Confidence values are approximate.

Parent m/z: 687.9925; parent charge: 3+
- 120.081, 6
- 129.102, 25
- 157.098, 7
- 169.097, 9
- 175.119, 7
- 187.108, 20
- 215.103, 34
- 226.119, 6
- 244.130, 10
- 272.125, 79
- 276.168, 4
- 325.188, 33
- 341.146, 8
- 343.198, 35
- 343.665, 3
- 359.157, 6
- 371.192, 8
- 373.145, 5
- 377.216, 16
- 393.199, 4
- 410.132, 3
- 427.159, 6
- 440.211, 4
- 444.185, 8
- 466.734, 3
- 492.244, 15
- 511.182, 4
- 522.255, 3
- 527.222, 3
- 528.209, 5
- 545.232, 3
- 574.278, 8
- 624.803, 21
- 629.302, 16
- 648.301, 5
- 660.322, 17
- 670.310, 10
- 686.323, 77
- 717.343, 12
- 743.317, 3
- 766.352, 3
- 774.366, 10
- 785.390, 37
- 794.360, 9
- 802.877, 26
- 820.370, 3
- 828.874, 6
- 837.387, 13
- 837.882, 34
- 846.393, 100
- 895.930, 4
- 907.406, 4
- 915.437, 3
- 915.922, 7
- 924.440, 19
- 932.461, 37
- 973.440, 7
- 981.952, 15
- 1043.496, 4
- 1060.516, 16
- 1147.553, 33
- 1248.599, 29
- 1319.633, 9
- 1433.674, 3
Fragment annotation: {"175.12": "y1 +R", "276.17": "y2 +T", "377.22": "y3 +T", "492.24": "y4 +D", "686.32": "y6 +GH", "343.67": "y6^2+", "785.39": "y7 +V", "393.20": "y7^2+", "932.46": "y8 +F", "466.73": "y8^2+", "1060.52": "y9 +Q", "1147.55": "y10 +S", "574.28": "y10^2+", "1248.60": "y11 +T", "624.80": "y11^2+", "1319.63": "y12 +A", "660.32": "y12^2+", "717.34": "y13^2+ +N", "774.37": "y14^2+ +N", "802.88": "y15^2+ +G", "846.39": "y16^2+ +S", "895.93": "y17^2+ +V", "924.44": "y18^2+ +G", "981.95": "y19^2+ +D", "215.10": "b2 +VD", "272.13": "b3 +G", "371.19": "b4 +V", "1433.67": "b15", "915.44": "y8-17", "1043.50": "y9-17", "522.26": "y9-17^2+", "794.36": "y15-17^2+", "837.39": "y16-18^2+", "837.88": "y16-17^2+", "915.92": "y18-17^2+", "973.44": "y19-17^2+", "440.21": "b5-18", "187.11": "a2", "244.13": "a3", "343.20": "a4", "129.10": "GV-28 internal", "157.10": "GV internal", "359.16": "DGVS internal", "373.15": "SGNN internal", "120.08": "immonium F"}
Best candidate: VDGVSGNNATSQFVGHDTTR
Reliability: 0.99
Not ruled out: nothing close
Elemental formula: C84H132N28O33; Precursor error: +2.2 ppm; Protein match: Small ribosomal subunit protein eS1 (rps3ae, Q6LZG0); Location: 76-95; Organism: Methanococcus maripaludis; Neutral mass: 2060.956 Da

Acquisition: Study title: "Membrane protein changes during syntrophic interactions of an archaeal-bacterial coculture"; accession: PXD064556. Species in the dataset: Nitratidesulfovibrio vulgaris str. Hildenborough and Methanococcus maripaludis S2. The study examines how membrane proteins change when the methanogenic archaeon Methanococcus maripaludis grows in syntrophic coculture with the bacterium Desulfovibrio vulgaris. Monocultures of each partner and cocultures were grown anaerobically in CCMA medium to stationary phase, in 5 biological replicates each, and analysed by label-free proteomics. Sample conditions: treatment: monoculture; material: whole cells; medium: CCMA medium, anaerobic, 37 °C; time: stationary phase. Protein cleavage by trypsin. These are HCD spectra acquired on Orbitrap Exploris 480.